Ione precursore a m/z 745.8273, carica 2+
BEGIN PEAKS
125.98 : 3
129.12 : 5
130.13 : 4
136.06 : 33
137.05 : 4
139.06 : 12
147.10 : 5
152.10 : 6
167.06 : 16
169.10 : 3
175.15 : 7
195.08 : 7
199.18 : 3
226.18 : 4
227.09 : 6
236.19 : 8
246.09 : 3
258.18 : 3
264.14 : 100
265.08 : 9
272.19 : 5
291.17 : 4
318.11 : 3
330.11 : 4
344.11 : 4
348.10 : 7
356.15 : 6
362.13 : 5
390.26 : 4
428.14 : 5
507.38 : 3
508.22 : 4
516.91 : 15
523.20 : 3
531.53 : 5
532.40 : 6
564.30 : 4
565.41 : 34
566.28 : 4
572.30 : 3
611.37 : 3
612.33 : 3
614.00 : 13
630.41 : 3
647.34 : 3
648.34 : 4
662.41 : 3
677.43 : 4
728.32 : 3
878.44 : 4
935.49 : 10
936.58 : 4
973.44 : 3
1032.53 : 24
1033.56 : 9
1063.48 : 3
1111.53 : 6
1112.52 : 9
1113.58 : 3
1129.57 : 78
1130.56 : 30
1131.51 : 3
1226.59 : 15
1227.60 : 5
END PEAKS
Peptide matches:
* S(ph)PPPPGGGSLGMNSR - secure
Monoisotopic mass: 1489.6385 Da | Share of listed intensity explained: 68% | Backbone bonds with an ion: 10 of 14 | Protein: Myocyte-specific enhancer factor 2A (Mef2a, Q60929) | Location: 253-267 | Taxon: Mus musculus | Neutral mass: 1489.640 Da | Residues whose order the peaks leave open: G7-S9, M12-S14
Interpreted peaks:
* 264.14 = b3-H3PO4
* 1129.57 = y12
* 565.41 = y12^2
* 1130.56 = y12+i
* 1032.53 = y11
* 167.06 = b2-H3PO4
* 1226.59 = y13
* 516.91 = y11^2
* 614.00 = y13^2
* 935.49 = y10
* 1033.56 = y11+i
* 1112.52 = y12-NH3
* 265.08 = b2
* 175.15 = y1
* 1111.53 = y12-H2O
* 362.13 = b3
* 1227.60 = y13+i
* 878.44 = y9
* 344.11 = b3-H2O
* 936.58 = y10+i
* 564.30 = y5
* 677.43 = y6
* 1131.51 = b13-H3PO4
* 572.30 = b7-H3PO4
* 662.41 = y14^2
* 1113.58 = y12-NH3+i
* 507.38 = y4

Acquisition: Organism of origin: Mus musculus. Measurements were performed with Orbitrap Fusion Lumos as the instrument. Fragment masses are of low resolution, good to about 0.5 m/z.